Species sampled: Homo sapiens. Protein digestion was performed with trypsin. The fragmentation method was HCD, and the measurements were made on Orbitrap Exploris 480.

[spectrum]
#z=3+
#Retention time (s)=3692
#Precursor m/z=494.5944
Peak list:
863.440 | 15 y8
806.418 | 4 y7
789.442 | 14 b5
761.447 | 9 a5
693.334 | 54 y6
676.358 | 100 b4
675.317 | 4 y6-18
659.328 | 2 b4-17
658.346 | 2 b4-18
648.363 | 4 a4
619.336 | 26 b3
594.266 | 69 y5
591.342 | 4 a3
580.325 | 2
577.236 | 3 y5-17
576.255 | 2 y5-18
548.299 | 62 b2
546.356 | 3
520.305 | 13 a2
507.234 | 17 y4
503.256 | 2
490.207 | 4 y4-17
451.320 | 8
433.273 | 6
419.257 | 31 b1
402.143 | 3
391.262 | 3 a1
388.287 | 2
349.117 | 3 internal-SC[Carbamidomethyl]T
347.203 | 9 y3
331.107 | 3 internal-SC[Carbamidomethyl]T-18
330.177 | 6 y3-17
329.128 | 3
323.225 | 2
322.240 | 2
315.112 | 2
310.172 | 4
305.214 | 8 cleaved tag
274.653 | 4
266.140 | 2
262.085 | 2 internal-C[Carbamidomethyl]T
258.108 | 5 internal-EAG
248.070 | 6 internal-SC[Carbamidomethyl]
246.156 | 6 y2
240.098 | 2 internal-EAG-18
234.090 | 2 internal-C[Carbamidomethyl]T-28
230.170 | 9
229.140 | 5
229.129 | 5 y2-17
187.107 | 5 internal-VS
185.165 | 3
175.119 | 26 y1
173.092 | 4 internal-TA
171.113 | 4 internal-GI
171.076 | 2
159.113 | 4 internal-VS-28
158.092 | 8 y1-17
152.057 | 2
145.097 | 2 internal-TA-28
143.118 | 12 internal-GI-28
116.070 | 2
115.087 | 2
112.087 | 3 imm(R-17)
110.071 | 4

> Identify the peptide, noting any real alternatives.
[TMTpro]-NEAGIVSC[Carbamidomethyl]TAR
Probability correct: 0.99
Other contenders: none

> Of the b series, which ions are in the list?
b1, b2, b3, b4 and b5.

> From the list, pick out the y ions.
y1, y2, y3, y4, y5, y6, y7 and y8.

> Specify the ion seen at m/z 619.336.
m/z 619.336 = b3; the first 3 residues (NEA), charge 1+.

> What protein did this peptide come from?
Myopalladin (MYPN, Q86TC9), residues 1250 to 1260; it is shared, with other genes numbering 1.